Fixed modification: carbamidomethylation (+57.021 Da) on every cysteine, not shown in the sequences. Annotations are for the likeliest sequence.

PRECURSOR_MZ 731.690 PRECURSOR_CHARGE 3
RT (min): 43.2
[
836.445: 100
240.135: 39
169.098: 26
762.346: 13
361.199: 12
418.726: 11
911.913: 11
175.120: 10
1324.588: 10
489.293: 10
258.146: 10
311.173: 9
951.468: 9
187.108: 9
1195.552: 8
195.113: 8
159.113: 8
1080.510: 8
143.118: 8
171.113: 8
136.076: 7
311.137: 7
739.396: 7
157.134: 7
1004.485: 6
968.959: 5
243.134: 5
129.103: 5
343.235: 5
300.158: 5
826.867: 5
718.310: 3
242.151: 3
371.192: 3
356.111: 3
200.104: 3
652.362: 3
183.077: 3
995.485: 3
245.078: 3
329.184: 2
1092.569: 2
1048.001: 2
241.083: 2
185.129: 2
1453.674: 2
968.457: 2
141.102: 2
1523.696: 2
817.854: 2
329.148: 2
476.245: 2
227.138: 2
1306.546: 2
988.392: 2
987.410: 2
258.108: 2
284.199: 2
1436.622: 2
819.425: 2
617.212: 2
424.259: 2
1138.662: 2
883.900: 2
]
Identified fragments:
  175.120 y1 +R
  361.199 y2 +W
  489.293 y3 +K
  652.362 y4 +Y
  739.396 y5 +S
  836.445 y6 +P
  418.726 y6++
  951.468 y7 +D
  476.245 y7++
  1080.510 y8 +E
  1195.552 y9 +D
  1324.588 y10 +E
  1523.696 y12 +AQ
  762.346 y12++
  826.867 y13++ +E
  911.913 y15++ +GL
  968.457 y16++ +L
  187.108 b2 +VS
  258.146 b3 +A
  819.425 y6-NH3
  1306.546 y10-H2O
  718.310 y11-NH3++
  817.854 y13-H2O++
  169.098 b2-H2O
  240.135 b3-H2O
  159.113 a2
  143.118 internal LG-CO
  157.134 internal AL-CO
  171.113 internal LG
  185.129 internal AL
  200.104 internal AQ
  242.151 internal ALG
  243.134 internal LE
  245.078 internal ED
  258.108 internal QE
  284.199 internal LGL
  300.158 internal GLE
  311.137 internal EAQ-H2O
  329.148 internal EAQ
  329.184 internal SALG
  371.192 internal GLEA
  136.076 imm. Y
Proposed sequence: VSALGLEAQEDEDPSYKWR
P(correct): 99%
Mods: none | Elemental formula: C96H145N25O34 | Calculated monoisotopic mass: 2192.0386 Da | Share of listed intensity explained: 84% | Precursor neutral mass: 2192.048 Da

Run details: Taxonomy: Homo sapiens. The experiment used HCD for fragmentation.